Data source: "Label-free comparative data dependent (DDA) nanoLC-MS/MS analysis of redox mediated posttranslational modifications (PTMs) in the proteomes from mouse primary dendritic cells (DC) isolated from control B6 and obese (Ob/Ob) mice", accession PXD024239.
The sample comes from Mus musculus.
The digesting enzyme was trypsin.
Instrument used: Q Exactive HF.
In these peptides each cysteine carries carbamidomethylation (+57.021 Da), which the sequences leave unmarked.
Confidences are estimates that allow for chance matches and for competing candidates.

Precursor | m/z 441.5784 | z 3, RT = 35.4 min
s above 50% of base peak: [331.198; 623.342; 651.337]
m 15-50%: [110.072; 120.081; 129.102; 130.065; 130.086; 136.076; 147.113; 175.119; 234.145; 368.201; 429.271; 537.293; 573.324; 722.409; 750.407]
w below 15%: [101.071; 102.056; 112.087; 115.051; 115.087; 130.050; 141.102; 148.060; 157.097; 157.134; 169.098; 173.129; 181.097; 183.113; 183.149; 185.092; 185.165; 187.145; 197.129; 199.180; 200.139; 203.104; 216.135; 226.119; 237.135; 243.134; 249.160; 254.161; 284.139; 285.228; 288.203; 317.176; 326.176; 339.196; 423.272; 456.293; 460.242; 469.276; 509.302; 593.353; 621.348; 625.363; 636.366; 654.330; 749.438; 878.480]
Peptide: GGPRPWVLEPSK 99%
Formula: C61H95N17O16; Precursor mass error: -0.7 ppm; Explained intensity: 59%; Backbone bonds with an ion: 8 of 11; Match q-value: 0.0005; Protein: Nuclear pore membrane glycoprotein 210 (Nup210, Q9QY81); Position in protein: 666-677; Species: Mus musculus; Precursor neutral mass: 1321.713 Da; Specificity: one end was not made by the enzyme; Residues the ladder does not order: P3-R4, P5-W6
Marked peaks:
| m/z | ion |
|---|---|
| 102.056 | imm E |
| 112.087 | imm R-NH3 |
| 115.051 | b2 |
| 129.102 | y1-H2O |
| 130.086 | y1-NH3 |
| 147.113 | y1 |
| 157.097 | y3-H2O 2+ |
| 216.135 | y2-H2O |
| 234.145 | y2 |
| 326.176 | b6 2+ |
| 331.198 | y3 |
| 368.201 | b4 |
| 460.242 | y4 |
| 537.293 | PRPW internal |
| 573.324 | y5 |
| 623.342 | a6 |
| 636.366 | PRPWV internal |
| 651.337 | b6 |
| 722.409 | a7 |
| 750.407 | b7 |